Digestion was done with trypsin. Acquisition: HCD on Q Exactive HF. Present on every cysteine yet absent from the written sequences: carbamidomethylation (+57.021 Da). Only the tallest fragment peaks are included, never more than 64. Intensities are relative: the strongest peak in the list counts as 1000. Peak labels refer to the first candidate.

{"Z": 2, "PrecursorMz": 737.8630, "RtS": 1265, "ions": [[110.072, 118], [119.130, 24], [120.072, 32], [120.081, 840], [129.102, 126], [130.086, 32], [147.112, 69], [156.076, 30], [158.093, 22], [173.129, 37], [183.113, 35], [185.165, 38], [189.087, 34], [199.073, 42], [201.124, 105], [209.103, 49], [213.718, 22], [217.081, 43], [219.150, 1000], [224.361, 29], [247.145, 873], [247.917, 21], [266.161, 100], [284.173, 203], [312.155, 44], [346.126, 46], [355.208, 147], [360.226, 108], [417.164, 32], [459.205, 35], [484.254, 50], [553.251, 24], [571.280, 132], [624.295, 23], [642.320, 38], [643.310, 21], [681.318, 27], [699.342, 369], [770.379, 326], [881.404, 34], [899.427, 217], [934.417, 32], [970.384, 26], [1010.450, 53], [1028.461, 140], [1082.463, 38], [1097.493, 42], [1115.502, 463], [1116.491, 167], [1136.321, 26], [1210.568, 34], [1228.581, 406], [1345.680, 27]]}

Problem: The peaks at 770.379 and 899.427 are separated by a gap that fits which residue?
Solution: The gap is 129.048, which matches glutamate (E), residue mass 129.043.

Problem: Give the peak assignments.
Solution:
- y1 +K, 147.112
- y2 +H, 284.173
- y3 +A, 355.208
- y4 +E, 484.254
- y5 +S, 571.280
- y6 +A, 642.320
- y7 +G, 699.342
- y8 +A, 770.379
- y9 +E, 899.427
- y10 +E, 1028.461
- y11 +S, 1115.502
- y12 +L, 1228.581
- b2 +FV, 247.145
- b3 +L, 360.226
- y1-H2O, 129.102
- y1-NH3, 130.086
- y2-H2O, 266.161
- y7-H2O, 681.318
- y9-H2O, 881.404
- y10-H2O, 1010.450
- y11-H2O, 1097.493
- y12-H2O, 1210.568
- a2, 219.150
- int LS-CO, 173.129
- int LS-H2O, 183.113
- int SE-CO, 189.087
- int SE-H2O, 199.073
- int LS, 201.124
- int AH, 209.103
- int SE, 217.081
- int SEE, 346.126
- int SEEA, 417.164
- imm(H), 110.072
- imm(F), 120.081

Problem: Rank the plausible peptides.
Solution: FVLSEEAGASEAHK, 0.99

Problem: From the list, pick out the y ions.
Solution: y1, y2, y3, y4, y5, y6, y7, y8, y9, y10, y11 and y12.